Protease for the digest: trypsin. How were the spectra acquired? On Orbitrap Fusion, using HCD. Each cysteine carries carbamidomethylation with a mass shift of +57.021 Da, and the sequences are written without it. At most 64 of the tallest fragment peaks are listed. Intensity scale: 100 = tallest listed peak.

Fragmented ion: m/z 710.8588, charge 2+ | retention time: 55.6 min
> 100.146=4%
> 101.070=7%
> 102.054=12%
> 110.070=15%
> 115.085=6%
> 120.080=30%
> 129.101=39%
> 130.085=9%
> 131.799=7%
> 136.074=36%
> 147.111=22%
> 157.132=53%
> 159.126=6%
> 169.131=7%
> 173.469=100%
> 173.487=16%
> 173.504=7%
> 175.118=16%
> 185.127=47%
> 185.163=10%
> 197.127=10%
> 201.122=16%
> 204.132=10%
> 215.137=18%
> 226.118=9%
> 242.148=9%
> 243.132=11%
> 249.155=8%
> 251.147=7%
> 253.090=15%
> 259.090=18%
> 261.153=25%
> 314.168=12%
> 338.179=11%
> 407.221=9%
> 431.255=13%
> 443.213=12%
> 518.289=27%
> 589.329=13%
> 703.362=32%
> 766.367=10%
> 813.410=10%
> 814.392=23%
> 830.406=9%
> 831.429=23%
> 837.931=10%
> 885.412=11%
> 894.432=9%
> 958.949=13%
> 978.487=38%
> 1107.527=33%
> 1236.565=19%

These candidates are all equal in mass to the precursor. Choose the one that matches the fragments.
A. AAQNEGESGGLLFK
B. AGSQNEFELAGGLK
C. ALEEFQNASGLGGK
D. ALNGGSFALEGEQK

C (ALEEFQNASGLGGK).

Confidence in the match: 99%
Fragment annotation: 101.070 = Imm-Q, 102.054 = Imm-E, 120.080 = Imm-F, 129.101 = y1-18, 130.085 = y1-17, 147.111 = y1, 157.132 = a2, 185.127 = b2, 204.132 = y2, 215.137 = internal LE-28, 243.132 = internal LE, 259.090 = internal EE, 261.153 = y3, 314.168 = b3, 407.221 = y9-18^2, 431.255 = y5, 443.213 = b4, 518.289 = y6, 589.329 = y7, 703.362 = y8, 813.410 = y9-18, 814.392 = y9-17, 831.429 = y9, 885.412 = b8-18, 978.487 = y10, 1107.527 = y11, 1236.565 = y12